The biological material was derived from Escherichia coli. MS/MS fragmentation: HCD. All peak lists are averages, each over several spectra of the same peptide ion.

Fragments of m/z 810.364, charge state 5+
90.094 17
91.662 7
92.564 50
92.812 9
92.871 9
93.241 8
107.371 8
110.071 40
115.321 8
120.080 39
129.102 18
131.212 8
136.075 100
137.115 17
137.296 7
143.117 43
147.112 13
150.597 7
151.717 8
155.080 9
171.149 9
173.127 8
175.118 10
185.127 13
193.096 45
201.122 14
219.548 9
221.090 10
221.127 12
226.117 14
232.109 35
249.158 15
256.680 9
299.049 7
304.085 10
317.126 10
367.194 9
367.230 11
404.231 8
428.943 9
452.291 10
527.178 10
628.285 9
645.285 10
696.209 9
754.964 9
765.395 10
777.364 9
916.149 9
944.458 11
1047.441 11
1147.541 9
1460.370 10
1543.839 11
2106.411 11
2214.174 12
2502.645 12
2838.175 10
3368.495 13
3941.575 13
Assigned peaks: y1+ (147.112), y3+ (367.194), y5+ (645.285), b2+ (221.090), y1-H2O+ (129.102), y5-NH3+ (628.285), a2+ (193.096), imm. H (110.071), imm. F (120.080), imm. Y (136.075)
Leading candidate: GYATDIEMIGIEDGIVEFHRNN[Deamidated]ETTSCKYDYDGYK
Conf.: 0.30
Next best: GYATDIEMIGIEDGIVEFHRN[Deamidated]NETTSCKYDYDGYK (prob. 0.30)